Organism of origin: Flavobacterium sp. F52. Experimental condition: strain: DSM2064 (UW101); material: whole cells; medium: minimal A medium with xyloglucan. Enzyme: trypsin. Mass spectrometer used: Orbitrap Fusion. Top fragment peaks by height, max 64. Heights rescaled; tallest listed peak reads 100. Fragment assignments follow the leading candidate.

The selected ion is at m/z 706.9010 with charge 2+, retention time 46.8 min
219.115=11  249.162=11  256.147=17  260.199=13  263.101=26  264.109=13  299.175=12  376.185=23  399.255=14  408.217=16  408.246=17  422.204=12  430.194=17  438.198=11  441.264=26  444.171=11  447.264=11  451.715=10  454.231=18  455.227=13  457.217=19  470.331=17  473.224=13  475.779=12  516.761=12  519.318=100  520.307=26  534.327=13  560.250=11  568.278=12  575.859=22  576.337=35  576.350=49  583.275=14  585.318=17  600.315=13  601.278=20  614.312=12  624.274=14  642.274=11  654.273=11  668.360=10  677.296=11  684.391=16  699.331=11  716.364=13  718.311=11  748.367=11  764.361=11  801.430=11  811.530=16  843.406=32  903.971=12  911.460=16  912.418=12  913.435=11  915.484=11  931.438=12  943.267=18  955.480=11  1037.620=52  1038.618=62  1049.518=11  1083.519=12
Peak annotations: 260.199 is y2, 263.101 is b2, 376.185 is b3, 455.227 is b4-18, 470.331 is y4, 519.318 is y9^2, 575.859 is y10^2, 811.530 is y7, 1037.620 is y9, 1038.618 is y9+i
ID: DFLPEDLLPLLK, probability 90%
Theoretical neutral mass: 1411.7963 Da
Share of listed intensity explained: 30%
Backbone bonds with an ion: 5 of 11
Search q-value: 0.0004
Order not fixed by the main ion series: D1-F2, P4-E5, D6-L8, P9-L10, L11-K12